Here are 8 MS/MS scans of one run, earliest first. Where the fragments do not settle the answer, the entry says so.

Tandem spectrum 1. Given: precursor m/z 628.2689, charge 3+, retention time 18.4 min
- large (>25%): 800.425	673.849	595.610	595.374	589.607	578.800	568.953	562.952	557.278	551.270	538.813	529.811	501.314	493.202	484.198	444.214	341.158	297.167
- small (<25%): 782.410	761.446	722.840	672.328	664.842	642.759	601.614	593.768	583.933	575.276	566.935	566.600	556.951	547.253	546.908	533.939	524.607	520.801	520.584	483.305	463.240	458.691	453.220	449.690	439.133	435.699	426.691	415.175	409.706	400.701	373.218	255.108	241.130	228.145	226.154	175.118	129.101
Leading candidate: DRS[+79.9663]PHRSS[+79.9663]PSDTRPK
Confidence in the match: high
Monoisotopic mass: 1881.7884 Da; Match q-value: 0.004
Interpreted peaks:
- 129.101: y1-H2O
- 226.154: y2-H2O
- 255.108: b2-NH3
- 341.158: b3-H3PO4
- 409.706: b7-H3PO4^2
- 415.175: b6^2
- 439.133: b3
- 449.690: b7-H2O^2
- 458.691: b7^2
- 483.305: y4-H2O
- 493.202: b8-H3PO4^2
- 501.314: y4
- 595.610: precursor-H3PO4^3
- 642.759: b11-H3PO4^2
- 673.849: y12-H3PO4^2
- 722.840: y12^2
- 782.410: y7-H2O
- 800.425: y7

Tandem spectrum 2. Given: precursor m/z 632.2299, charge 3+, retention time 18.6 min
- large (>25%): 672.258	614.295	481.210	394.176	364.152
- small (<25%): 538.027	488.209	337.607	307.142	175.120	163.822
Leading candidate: RDTDS[+79.9663]DTQDANDSSC[+57.0215]K
Confidence in the match: moderate
Interpreted peaks:
- 307.142: y2
- 394.176: y3
- 481.210: y4
- 488.209: b4
- 672.258: b6-H3PO4

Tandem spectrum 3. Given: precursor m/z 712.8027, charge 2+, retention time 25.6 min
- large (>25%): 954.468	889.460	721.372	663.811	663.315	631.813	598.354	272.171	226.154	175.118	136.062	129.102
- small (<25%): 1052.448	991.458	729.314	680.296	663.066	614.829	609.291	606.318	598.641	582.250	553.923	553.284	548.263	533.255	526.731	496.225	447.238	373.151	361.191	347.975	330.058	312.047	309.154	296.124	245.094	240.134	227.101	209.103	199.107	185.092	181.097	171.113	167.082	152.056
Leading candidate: M[+15.9949]PQPSSGRES[+79.9663]PR
Confidence in the match: moderate
Competing matches: M[+15.9949]PQPSS[+79.9663]GRESPR [very low]
Interpreted peaks (first sequence):
- 175.118: y1
- 181.097: b2-CH4SO
- 245.094: b2
- 272.171: y2
- 309.154: b3-CH4SO
- 373.151: b3
- 526.731: y9^2
- 663.811: precursor-H3PO4^2
- 954.468: y9-H3PO4
- 1052.448: y9

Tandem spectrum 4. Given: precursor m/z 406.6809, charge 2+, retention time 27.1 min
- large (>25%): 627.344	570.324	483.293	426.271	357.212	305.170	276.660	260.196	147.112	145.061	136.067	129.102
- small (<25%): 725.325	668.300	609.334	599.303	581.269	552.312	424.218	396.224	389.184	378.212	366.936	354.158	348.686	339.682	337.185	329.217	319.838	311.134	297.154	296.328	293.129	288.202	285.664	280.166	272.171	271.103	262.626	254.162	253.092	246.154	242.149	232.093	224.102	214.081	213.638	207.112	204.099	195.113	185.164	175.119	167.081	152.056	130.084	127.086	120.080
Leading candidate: SGSGPS[+79.9663]LK
Confidence in the match: very high
Monoisotopic mass: 811.3477 Da; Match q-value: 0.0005
Interpreted peaks:
- 129.102: y1-H2O
- 130.084: y1-NH3
- 145.061: b2
- 147.112: y1
- 204.099: a3
- 213.638: y4-H3PO4^2
- 214.081: b3-H2O
- 232.093: b3
- 242.149: y5-H3PO4^2
- 260.196: y2
- 262.626: y4^2
- 271.103: b4-H2O
- 285.664: y6-H3PO4^2
- 329.217: y3-H3PO4
- 354.158: y7-H2O^2
- 426.271: y4-H3PO4
- 483.293: y5-H3PO4
- 570.324: y6-H3PO4
- 581.269: y5
- 627.344: y7-H3PO4
- 668.300: y6
- 725.325: y7

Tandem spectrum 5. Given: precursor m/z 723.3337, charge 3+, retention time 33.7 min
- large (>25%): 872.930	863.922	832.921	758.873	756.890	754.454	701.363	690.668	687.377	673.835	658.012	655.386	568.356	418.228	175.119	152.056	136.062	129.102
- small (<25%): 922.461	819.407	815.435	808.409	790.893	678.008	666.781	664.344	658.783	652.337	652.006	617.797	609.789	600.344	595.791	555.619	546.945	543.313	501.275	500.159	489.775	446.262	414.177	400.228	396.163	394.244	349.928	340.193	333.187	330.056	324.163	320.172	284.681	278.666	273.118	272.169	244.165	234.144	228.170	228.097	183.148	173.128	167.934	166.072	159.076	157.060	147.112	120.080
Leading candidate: KVEVDGS[+79.9663]LS[+79.9663]DSHVSPPAKR
Confidence in the match: moderate
Competing matches: KVEVDGS[+79.9663]LSDS[+79.9663]HVSPPAKR [very low]; KVEVDGSLS[+79.9663]DS[+79.9663]HVSPPAKR [very low]
Interpreted peaks (first sequence):
- 175.119: y1
- 228.170: b2
- 284.681: y5^2
- 324.163: SHV internal
- 394.244: PPAK internal
- 446.262: y8^2
- 489.775: y9^2
- 568.356: y5
- 655.386: y6
- 658.783: b12-H3PO4^2
- 690.668: precursor-H3PO4^3
- 754.454: y7

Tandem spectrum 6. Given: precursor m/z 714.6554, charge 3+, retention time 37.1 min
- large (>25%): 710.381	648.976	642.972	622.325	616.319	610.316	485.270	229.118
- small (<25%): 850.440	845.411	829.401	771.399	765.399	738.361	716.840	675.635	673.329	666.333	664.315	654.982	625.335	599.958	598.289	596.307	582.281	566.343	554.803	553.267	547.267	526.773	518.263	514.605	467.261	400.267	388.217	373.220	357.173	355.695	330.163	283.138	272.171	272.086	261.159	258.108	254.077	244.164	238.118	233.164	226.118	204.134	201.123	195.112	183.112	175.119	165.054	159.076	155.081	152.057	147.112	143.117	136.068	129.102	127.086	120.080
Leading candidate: LDTGPQSLS[+79.9663]GKST[+79.9663]PQPPSGK
Confidence in the match: low
Competing matches: LDTGPQSLS[+79.9663]GKS[+79.9663]TPQPPSGK [very low]; LDTGPQSLSGKS[+79.9663]T[+79.9663]PQPPSGK [very low]; LDTGPQS[+79.9663]LSGKST[+79.9663]PQPPSGK [very low]
Interpreted peaks (first sequence):
- 129.102: y1-H2O
- 147.112: y1
- 201.123: a2
- 204.134: y2
- 229.118: b2
- 283.138: GPQ internal
- 330.163: b3
- 355.695: y7^2
- 388.217: y4
- 467.261: y5-H2O
- 485.270: y5
- 582.281: y11^2
- 596.307: y6-NH3
- 673.329: y13-H3PO4^2
- 710.381: y7
- 716.840: y14-H3PO4^2
- 829.401: y16-H3PO4^2

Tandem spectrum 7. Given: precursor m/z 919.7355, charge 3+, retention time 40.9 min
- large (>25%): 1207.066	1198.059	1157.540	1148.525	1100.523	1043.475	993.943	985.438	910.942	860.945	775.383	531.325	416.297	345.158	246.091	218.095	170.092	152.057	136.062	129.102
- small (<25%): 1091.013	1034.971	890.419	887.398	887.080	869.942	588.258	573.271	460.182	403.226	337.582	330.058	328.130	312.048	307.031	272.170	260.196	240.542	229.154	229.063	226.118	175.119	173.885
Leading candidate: NMVDLVNTHHLHS[+79.9663]SSDDEDDRLK
Confidence in the match: very low
Competing matches: NMVDLVNTHHLHSS[+79.9663]SDDEDDRLK [very low]; NMVDLVNTHHLHSSS[+79.9663]DDEDDRLK [very low]; NMVDLVNT[+79.9663]HHLHSSSDDEDDRLK [very low]
Interpreted peaks (first sequence):
- 129.102: y1-H2O
- 218.095: a2
- 229.063: b2-NH3
- 246.091: b2
- 260.196: y2
- 328.130: b3-NH3
- 345.158: b3
- 416.297: y3
- 460.182: b4
- 531.325: y4
- 573.271: b5
- 775.383: y6
- 887.080: precursor-H3PO4^3
- 890.419: y7
- 1100.523: y19-H3PO4^2

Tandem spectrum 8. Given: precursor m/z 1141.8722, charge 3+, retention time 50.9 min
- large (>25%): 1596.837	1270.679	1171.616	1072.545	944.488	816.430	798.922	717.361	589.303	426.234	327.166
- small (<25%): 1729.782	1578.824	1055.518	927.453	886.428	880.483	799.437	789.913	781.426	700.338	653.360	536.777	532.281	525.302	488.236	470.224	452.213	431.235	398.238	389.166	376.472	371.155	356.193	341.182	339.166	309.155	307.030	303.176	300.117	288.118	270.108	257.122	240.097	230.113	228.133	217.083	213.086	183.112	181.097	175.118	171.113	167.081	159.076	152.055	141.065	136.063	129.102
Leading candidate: ASETVSEAS[+79.9663]PGSTASQTGVPTQVVQQVQGTQQR
Confidence in the match: moderate
Competing matches: ASETVS[+79.9663]EASPGSTASQTGVPTQVVQQVQGTQQR [very low]
Interpreted peaks (first sequence):
- 141.065: b2-H2O
- 159.076: b2
- 175.118: y1
- 217.083: SE internal
- 228.133: QV internal
- 230.113: QT internal
- 257.122: QQ internal
- 270.108: b3-H2O
- 288.118: b3
- 303.176: y2
- 309.155: PTQ-H2O internal
- 327.166: PTQ internal
- 356.193: VQQ internal
- 371.155: b4-H2O
- 389.166: b4
- 426.234: VPTQ internal
- 431.235: y3
- 470.224: b5-H2O
- 488.236: b5
- 525.302: PTQVV internal
- 532.281: y4
- 536.777: y9^2
- 589.303: y5
- 653.360: PTQVVQ internal
- 700.338: y6-NH3
- 717.361: y6
- 789.913: y14-H2O^2
- 798.922: y14^2
- 816.430: y7
- 927.453: y8-NH3
- 944.488: y8
- 1055.518: y9-NH3
- 1072.545: y9
- 1171.616: y10
- 1270.679: y11
- 1578.824: y14-H2O
- 1596.837: y14
- 1729.782: b19-H3PO4

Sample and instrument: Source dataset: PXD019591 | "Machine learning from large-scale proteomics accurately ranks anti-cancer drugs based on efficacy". Biological source: Homo sapiens. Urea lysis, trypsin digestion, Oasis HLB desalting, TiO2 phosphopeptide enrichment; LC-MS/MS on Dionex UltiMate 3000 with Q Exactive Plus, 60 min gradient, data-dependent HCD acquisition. Digestion was done with trypsin. The instrument was Q Exactive Plus.